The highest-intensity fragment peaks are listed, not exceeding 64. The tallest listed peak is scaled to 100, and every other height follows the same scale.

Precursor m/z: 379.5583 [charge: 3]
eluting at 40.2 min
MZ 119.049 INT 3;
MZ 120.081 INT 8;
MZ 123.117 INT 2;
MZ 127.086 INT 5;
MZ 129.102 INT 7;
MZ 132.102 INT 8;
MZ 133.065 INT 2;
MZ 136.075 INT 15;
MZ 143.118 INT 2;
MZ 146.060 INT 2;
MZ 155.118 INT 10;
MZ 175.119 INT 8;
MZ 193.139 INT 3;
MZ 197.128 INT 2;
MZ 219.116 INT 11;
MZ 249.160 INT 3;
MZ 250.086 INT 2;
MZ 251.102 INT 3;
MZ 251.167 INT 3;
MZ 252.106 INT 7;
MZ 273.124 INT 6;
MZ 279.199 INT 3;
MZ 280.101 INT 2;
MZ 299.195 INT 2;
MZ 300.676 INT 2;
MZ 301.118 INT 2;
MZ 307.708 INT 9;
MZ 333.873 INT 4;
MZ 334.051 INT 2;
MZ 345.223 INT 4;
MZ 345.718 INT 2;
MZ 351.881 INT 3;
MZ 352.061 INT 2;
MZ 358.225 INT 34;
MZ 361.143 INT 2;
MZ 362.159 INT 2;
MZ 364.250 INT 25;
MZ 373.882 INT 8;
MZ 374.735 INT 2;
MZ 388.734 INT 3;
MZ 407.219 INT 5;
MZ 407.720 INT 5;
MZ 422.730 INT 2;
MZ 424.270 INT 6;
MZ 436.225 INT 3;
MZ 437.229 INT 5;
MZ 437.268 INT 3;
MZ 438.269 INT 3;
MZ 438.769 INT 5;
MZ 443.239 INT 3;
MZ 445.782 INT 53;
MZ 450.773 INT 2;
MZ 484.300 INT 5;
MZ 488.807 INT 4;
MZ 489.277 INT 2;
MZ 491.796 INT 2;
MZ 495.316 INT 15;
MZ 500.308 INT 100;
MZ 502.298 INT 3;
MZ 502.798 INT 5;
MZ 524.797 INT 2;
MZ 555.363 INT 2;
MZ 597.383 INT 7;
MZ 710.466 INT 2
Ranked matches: {"M(+15.99)VYLIRVAR": "secure, 99%"}
PTMs: oxidation on M1 | Error: -0.5 ppm | Bond coverage: 7 of 8 | Source protein: Kunitz-type protease inhibitor 2 (SPINT2, O43291) | Protein positions: 217-225 | Observed mass: 1135.653 Da | Residues the ladder does not order: V7-A8
Peak labels:
MZ 119.049 INT 3 "unassigned";
MZ 120.081 INT 8 "unassigned";
MZ 123.117 INT 2 "unassigned";
MZ 127.086 INT 5 "unassigned";
MZ 129.102 INT 7 "unassigned";
MZ 132.102 INT 8 "unassigned";
MZ 133.065 INT 2 "unassigned";
MZ 136.075 INT 15 "Y immonium";
MZ 143.118 INT 2 "unassigned";
MZ 146.060 INT 2 "unassigned";
MZ 155.118 INT 10 "unassigned";
MZ 175.119 INT 8 "y1";
MZ 193.139 INT 3 "unassigned";
MZ 197.128 INT 2 "unassigned";
MZ 219.116 INT 11 "a2";
MZ 249.160 INT 3 "unassigned";
MZ 250.086 INT 2 "unassigned";
MZ 251.102 INT 3 "unassigned";
MZ 251.167 INT 3 "y4++";
MZ 252.106 INT 7 "unassigned";
MZ 273.124 INT 6 "unassigned";
MZ 279.199 INT 3 "unassigned";
MZ 280.101 INT 2 "unassigned";
MZ 299.195 INT 2 "y5-NH3++";
MZ 300.676 INT 2 "unassigned";
MZ 301.118 INT 2 "unassigned";
MZ 307.708 INT 9 "y5++";
MZ 333.873 INT 4 "unassigned";
MZ 334.051 INT 2 "unassigned";
MZ 345.223 INT 4 "y3";
MZ 345.718 INT 2 "unassigned";
MZ 351.881 INT 3 "unassigned";
MZ 352.061 INT 2 "unassigned";
MZ 358.225 INT 34 "parent-CH4SO+++";
MZ 361.143 INT 2 "unassigned";
MZ 362.159 INT 2 "unassigned";
MZ 364.250 INT 25 "y6++";
MZ 373.882 INT 8 "parent-NH3+++";
MZ 374.735 INT 2 "unassigned";
MZ 388.734 INT 3 "unassigned";
MZ 407.219 INT 5 "unassigned";
MZ 407.720 INT 5 "unassigned";
MZ 422.730 INT 2 "unassigned";
MZ 424.270 INT 6 "unassigned";
MZ 436.225 INT 3 "unassigned";
MZ 437.229 INT 5 "unassigned";
MZ 437.268 INT 3 "y7-NH3++";
MZ 438.269 INT 3 "unassigned";
MZ 438.769 INT 5 "unassigned";
MZ 443.239 INT 3 "unassigned";
MZ 445.782 INT 53 "y7++";
MZ 450.773 INT 2 "unassigned";
MZ 484.300 INT 5 "y4-NH3";
MZ 488.807 INT 4 "unassigned";
MZ 489.277 INT 2 "unassigned";
MZ 491.796 INT 2 "unassigned";
MZ 495.316 INT 15 "y8++";
MZ 500.308 INT 100 "unassigned";
MZ 502.298 INT 3 "unassigned";
MZ 502.798 INT 5 "unassigned";
MZ 524.797 INT 2 "unassigned";
MZ 555.363 INT 2 "unassigned";
MZ 597.383 INT 7 "y5-NH3";
MZ 710.466 INT 2 "y6-NH3"

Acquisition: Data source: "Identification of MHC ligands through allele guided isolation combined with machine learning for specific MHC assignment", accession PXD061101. The sample was taken from Homo sapiens. The study tests how the acetonitrile concentration used to elute MHC class I ligands from C18 cartridges changes which ligands are recovered, including modified peptides and allele-specific ligands. Immunoprecipitated MHC eluates from one cell line lysate were split and eluted with 5%, 20%, 35%, 50% acetonitrile or a sequential mix. The data also support a new MHC class I ligand prediction algorithm. W6/32 immunoprecipitation of MHC class I from CHAPS lysates, TFA elution, split onto C18 Sep-Pak with 5/20/35/50% ACN or sequential elution, C18 desalting; nanoLC (EASY-nLC 1200, C18-AQ, 44 min) on Orbitrap Exploris 480 / Q Exactive, DDA. Conditions of this sample: strain: LP-1; material: cell line MHC class I immunopeptides; extract: sequential acetonitrile elution (mix). Which protease was used? None; the peptides were measured undigested. Fragmentation | HCD.